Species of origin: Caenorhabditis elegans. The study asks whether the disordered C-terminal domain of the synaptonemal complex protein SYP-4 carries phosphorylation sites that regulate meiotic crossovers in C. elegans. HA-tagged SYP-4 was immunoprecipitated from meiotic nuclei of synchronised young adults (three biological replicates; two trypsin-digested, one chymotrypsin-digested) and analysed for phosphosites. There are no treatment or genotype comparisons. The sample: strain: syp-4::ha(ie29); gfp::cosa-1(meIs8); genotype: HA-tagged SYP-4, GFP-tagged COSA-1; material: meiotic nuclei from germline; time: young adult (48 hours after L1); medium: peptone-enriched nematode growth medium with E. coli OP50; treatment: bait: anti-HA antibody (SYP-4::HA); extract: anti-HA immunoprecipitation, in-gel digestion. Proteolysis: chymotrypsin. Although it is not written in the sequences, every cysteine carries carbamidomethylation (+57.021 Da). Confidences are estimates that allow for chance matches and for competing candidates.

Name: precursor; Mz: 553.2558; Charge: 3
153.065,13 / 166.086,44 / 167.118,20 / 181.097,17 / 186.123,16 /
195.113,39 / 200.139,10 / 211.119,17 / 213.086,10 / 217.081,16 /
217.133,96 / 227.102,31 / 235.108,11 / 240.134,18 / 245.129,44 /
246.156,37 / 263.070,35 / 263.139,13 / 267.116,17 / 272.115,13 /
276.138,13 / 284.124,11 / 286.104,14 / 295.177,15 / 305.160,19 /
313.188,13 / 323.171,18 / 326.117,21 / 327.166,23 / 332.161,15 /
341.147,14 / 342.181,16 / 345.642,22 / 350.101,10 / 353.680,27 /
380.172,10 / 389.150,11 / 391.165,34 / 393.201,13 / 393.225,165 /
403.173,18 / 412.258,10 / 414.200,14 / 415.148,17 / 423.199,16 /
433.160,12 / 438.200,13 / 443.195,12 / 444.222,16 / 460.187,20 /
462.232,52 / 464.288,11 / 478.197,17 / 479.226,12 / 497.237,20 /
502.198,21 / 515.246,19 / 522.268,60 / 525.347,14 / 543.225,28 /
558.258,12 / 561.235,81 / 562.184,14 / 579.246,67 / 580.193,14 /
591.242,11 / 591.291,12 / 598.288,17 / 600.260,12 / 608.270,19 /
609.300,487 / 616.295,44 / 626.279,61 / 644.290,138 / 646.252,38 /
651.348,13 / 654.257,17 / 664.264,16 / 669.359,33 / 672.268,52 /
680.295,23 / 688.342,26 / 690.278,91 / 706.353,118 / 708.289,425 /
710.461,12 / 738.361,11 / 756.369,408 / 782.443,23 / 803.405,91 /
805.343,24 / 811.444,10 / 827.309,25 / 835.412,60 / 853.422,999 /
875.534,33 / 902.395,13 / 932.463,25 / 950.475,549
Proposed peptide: KM(+15.99)DSTEPPFSEARF
How sure: secure, 99%
Mods: oxidation on M2
Theoretical neutral mass: 1656.7454 Da
Precursor mass error: +0.1 ppm
Share of listed intensity explained: 77%
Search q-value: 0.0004
Organism: Caenorhabditis elegans
Observed mass: 1656.746 Da
Termini: one end was not made by the enzyme
Peak labels: 166.086 y1 | 393.225 y3 | 522.268 y4 | 609.300 y5 | 756.369 y6 | 853.422 y7 | 950.475 y8 | 276.138 b2 | 391.165 b3 | 478.197 b4 | 579.246 b5 | 708.289 b6 | 805.343 b7 | 403.173 b7++ | 902.395 b8 | 305.160 y2-NH3 | 591.291 y5-H2O | 738.361 y6-H2O | 835.412 y7-H2O | 932.463 y8-H2O | 327.166 b3-CH4SO | 414.200 b4-CH4SO | 460.187 b4-H2O | 515.246 b5-CH4SO | 561.235 b5-H2O | 644.290 b6-CH4SO | 690.278 b6-H2O | 345.642 b6-H2O++ | 680.295 a6 | 167.118 internal-PP-CO | 195.113 internal-PP | 217.081 internal-SE | 217.133 internal-PF-CO | 227.102 internal-EP | 235.108 internal-FS | 245.129 internal-PF | 263.070 internal-M(+15.99)D | 332.161 internal-PFS | 342.181 internal-PPF | 350.101 internal-M(+15.99)DS | 433.160 internal-DSTE | 444.222 internal-SEAR | 558.258 internal-PPFSE | 688.342 internal-PFSEAR